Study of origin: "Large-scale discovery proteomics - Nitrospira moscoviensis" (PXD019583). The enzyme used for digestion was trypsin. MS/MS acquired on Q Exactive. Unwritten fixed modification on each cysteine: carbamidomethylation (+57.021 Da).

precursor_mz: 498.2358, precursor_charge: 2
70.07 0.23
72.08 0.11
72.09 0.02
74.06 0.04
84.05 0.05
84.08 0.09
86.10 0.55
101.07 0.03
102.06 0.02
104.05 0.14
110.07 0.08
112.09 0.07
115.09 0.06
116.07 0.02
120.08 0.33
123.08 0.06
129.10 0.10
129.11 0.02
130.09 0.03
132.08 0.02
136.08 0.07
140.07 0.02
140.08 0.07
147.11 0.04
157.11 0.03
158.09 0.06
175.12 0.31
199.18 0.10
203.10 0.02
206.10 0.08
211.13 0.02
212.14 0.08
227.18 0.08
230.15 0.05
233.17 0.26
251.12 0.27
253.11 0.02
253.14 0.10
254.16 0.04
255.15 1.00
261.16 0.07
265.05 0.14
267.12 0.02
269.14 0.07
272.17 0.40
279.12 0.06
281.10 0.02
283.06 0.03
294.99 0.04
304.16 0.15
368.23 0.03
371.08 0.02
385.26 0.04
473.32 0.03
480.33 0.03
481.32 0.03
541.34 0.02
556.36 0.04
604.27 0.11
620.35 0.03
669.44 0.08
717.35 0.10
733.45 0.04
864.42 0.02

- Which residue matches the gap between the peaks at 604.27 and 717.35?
  They sit 113.08 apart, and that matches leucine or isoleucine (L/I) (residue mass 113.08).

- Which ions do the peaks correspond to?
  175.12: y1 +R, 304.16: y2 +E, 604.27: y5 +GQD, 717.35: y6 +L, 864.42: y7 +F, 279.12: b2 +MF, 157.11: y1-18, 158.09: y1-17, 251.12: a2, 84.05: imm E-18, 86.10: imm L/I, 101.07: imm Q, 102.06: imm E, 104.05: imm M, 112.09: imm R-17, 120.08: imm F, 129.11: imm R

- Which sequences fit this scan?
  MFLGQDER
ID confidence: secure
Alternatives: nothing close

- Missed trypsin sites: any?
  There are none.

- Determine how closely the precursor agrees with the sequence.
  Calc. m/z 498.2344, error +2.8 ppm.

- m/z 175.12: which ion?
  m/z 175.12 is identified as y1, representing the last residue (R), charge 1+.